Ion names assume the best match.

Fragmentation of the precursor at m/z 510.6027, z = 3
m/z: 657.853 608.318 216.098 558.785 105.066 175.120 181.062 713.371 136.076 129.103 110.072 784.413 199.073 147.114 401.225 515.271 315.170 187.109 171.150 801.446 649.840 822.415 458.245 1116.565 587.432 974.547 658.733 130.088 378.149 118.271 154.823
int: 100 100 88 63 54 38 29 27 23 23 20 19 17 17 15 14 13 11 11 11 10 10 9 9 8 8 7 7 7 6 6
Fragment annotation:
* 175.120 = y1
* 187.109 = int(VS)
* 199.073 = b2-NH3
* 216.098 = b2
* 315.170 = b3
* 401.225 = y6(2+)
* 458.245 = y7(2+)
* 515.271 = y8(2+)
* 558.785 = y9(2+)
* 608.318 = y10(2+)
* 657.853 = y11(2+)
* 713.371 = y12-NH3(2+)
* 784.413 = y6-NH3
* 801.446 = y6
* 1116.565 = y9
Match: SQVVSNNPEMIRR
Match probability: 99%
Formula: C62H108N22O21S
Protein: Acetyl-CoA hydrolase (ACH1, P32316)
Location: 350-362
Protein's organism: Saccharomyces cerevisiae
Order not shown by the fragments: S1-Q2, P8-R12

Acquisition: The sample is from Saccharomyces cerevisiae. Recorded for this sample: material: mitochondria; genotype: fmp40 deletion; method: Orbitrap Exploris 480, DDA positive mode. The protease used was trypsin. Ions fragmented via HCD.